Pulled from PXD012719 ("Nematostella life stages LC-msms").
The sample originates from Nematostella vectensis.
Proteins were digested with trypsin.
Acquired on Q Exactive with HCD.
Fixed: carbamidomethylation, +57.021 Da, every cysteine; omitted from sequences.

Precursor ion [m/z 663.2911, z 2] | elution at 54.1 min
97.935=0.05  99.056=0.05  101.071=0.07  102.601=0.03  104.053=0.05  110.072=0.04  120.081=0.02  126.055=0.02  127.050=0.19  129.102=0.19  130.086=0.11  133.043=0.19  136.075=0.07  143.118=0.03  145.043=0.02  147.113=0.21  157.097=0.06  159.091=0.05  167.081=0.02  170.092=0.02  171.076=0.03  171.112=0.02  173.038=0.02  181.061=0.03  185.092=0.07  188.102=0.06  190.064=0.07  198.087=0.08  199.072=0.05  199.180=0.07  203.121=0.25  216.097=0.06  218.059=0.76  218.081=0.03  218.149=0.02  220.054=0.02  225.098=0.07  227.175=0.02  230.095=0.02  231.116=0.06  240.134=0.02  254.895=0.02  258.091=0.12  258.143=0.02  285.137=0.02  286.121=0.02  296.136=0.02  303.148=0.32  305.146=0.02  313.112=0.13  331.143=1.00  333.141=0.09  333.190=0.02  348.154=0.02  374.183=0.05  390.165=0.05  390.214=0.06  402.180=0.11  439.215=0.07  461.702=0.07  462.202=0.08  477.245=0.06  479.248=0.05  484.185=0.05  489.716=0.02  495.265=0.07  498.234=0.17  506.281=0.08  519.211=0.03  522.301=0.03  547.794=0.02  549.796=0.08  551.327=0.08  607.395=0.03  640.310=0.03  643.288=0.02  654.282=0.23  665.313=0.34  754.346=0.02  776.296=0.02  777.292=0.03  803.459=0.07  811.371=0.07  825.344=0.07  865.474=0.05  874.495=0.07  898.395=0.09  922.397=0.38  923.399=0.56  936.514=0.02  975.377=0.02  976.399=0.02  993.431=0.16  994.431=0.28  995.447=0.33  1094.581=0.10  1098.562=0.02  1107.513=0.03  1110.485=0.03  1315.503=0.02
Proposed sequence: QSDPSGNYSGWK (prob. 0.99)
Mods: none
Chemical formula: C57H80N16O21
Monoisotopic mass: 1324.5684 Da
Error: -0.6 ppm
Intensity explained: 24%
Bond coverage: 10 of 11
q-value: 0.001
Taxon: Nematostella vectensis
Termini: one end was not made by the enzyme
Order taken from the database: Q1-S2
What each peak is: 101.07 a1; 129.10 y1-H2O; 130.09 y1-NH3; 136.08 imm. Y; 147.11 y1; 159.09 imm. W; 188.10 a2; 198.09 b2-H2O; 199.07 b2-NH3; 216.10 b2; 313.11 b3-H2O; 333.19 y2; 390.21 y3; 477.25 y4; 489.72 y9-NH3²⁺; 498.23 y9²⁺; 640.31 y5; 654.28 precursor-H2O²⁺; 754.35 y6; 811.37 y7; 898.40 y8; 975.38 b10-H2O; 995.45 y9; 1110.49 y10